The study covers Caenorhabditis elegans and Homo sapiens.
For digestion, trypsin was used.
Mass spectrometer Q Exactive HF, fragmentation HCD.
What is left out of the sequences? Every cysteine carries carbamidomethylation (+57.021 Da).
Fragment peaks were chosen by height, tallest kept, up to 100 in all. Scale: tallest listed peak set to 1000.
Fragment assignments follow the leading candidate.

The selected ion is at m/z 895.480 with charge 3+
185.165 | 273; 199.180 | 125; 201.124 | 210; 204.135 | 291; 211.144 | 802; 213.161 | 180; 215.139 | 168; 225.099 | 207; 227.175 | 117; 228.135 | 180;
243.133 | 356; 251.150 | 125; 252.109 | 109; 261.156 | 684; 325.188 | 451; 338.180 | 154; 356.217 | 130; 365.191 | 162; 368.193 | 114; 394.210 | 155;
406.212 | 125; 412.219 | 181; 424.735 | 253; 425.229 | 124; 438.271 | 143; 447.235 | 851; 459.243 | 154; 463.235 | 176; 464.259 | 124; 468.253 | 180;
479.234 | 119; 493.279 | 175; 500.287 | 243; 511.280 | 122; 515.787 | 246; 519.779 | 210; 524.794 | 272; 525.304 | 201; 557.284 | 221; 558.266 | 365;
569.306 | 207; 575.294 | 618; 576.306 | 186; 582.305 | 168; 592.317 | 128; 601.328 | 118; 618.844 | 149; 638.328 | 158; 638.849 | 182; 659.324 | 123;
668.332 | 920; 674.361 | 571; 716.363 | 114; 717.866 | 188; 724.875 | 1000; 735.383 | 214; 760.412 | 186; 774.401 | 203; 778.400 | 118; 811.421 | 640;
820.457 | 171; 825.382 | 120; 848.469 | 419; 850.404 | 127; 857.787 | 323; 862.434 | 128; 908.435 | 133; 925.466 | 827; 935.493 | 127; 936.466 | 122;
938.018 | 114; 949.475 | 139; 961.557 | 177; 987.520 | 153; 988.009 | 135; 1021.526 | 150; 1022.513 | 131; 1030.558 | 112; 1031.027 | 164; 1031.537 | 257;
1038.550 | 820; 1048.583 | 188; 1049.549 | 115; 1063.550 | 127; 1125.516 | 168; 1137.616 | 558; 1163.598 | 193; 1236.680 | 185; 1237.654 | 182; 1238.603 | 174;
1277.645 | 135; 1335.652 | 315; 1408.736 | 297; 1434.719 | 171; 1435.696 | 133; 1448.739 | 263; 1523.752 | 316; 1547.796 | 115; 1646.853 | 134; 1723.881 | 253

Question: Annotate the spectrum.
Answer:
| m/z | ion |
|---|---|
| 204.135 | y2 +GK |
| 261.156 | y3 +G |
| 447.235 | y4 +W |
| 575.294 | y5 +Q |
| 674.361 | y6 +V |
| 811.421 | y7 +H |
| 406.212 | y7^2 |
| 925.466 | y8 +N |
| 463.235 | y8^2 |
| 1038.550 | y9 +L |
| 519.779 | y9^2 |
| 1137.616 | y10 +V |
| 569.306 | y10^2 |
| 1236.680 | y11 +V |
| 618.844 | y11^2 |
| 1408.736 | y13 +GD |
| 1523.752 | y14 +D |
| 1723.881 | y16 +SI |
| 862.434 | y16^2 |
| 987.520 | y18^2 +HL |
| 1031.027 | y19^2 +S |
| 1237.654 | y23^2 |
| 857.787 | y24^3 +P |
| 211.144 | b2 +IP |
| 438.271 | b4 +LN |
| 525.304 | b5 +S |
| 848.469 | b8 +VSH |
| 424.735 | b8^2 |
| 961.557 | b9 +L |
| 1048.583 | b10 +S |
| 524.794 | b10^2 |
| 638.849 | b12^2 +ID |
| 1448.739 | b14 +GD |
| 724.875 | b14^2 |
| 1547.796 | b15 +V |
| 774.401 | b15^2 |
| 1646.853 | b16 +V |
| 558.266 | y5-NH3 |
| 908.435 | y8-NH3 |
| 1021.526 | y9-NH3 |
| 1022.513 | y19-NH3^2 |
| 1277.645 | y24-NH3^2 |
| 1030.558 | b10-H2O |
| 515.787 | b10-H2O^2 |
| 716.363 | b14-NH3^2 |
| 185.165 | int(VL-CO) |
| 201.124 | int(LS) |
| 213.161 | int(VL) |
| 225.099 | int(SH) |
| 228.135 | int(LN) |
| 251.150 | int(HL) |
| 252.109 | int(NH) |
| 325.188 | int(PLN) |
| 338.180 | int(SHL) |
| 365.191 | int(LNH) |
| 412.219 | int(PLNS) |
| 464.259 | int(VLNH) |
| 479.234 | int(NHVQ) |
| 1031.537 | y19^2 iso1 |

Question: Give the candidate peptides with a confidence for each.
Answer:
* IPLNSVSHLSIDGDVVLNHVQWGGK 98%